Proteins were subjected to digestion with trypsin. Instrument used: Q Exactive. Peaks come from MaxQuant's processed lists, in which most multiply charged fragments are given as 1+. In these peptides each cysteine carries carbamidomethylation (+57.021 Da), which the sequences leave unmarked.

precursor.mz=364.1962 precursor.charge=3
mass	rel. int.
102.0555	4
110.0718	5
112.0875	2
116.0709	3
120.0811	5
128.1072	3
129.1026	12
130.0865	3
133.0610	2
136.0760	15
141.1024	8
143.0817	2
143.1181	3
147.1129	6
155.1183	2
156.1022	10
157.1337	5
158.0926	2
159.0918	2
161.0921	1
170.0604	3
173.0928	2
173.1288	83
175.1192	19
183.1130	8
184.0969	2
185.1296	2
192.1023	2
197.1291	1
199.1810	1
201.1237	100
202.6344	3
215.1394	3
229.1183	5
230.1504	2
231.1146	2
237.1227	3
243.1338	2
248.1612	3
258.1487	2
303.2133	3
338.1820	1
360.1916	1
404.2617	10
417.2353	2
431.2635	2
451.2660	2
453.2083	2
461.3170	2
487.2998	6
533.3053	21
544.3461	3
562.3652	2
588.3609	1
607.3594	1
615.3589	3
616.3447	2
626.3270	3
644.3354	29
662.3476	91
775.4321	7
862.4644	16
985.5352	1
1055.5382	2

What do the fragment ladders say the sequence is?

The precursor at m/z 364.1962, charge 3+, has a neutral mass of 1089.567 Da.

y ions read from the C-terminal end; the starting point is water plus a proton (19.018):
y1 175.1192: +156.1014 = R
y2 303.2133: +128.0941 = K
y3 404.2617: +101.0484 = T
y4 533.3053: +129.0436 = E
y5 662.3476: +129.0423 = E
y6 775.4321: +113.0845 = L/I
y7 862.4644: +87.0323 = S
Mass difference, last y ion to MH+: 228.11 = possibly D + L/I, or E + V, or M + P (order not shown)

So far the sequence reads <228.11>SLEETKR, with masses in place of the unread parts. Any L could be I.

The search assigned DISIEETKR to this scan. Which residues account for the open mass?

- DI: calculated 228.111, observed 228.11
Peptide mass: 1089.567 Da (calculated).

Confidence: near certain
Fragment matches: 102.0555 -> imm. E | 112.0875 -> imm. R-NH3 | 158.0926 -> y1-NH3 | 175.1192 -> y1 | 201.1237 -> a2 | 202.6344 -> y3++ | 215.1394 -> int(IE-CO) | 229.1183 -> b2 | 230.1504 -> int(TK) | 243.1338 -> int(IE) | 258.1487 -> y4-H2O++ | 303.2133 -> y2 | 404.2617 -> y3 | 533.3053 -> y4 | 644.3354 -> y5-H2O | 662.3476 -> y5 | 775.4321 -> y6 | 862.4644 -> y7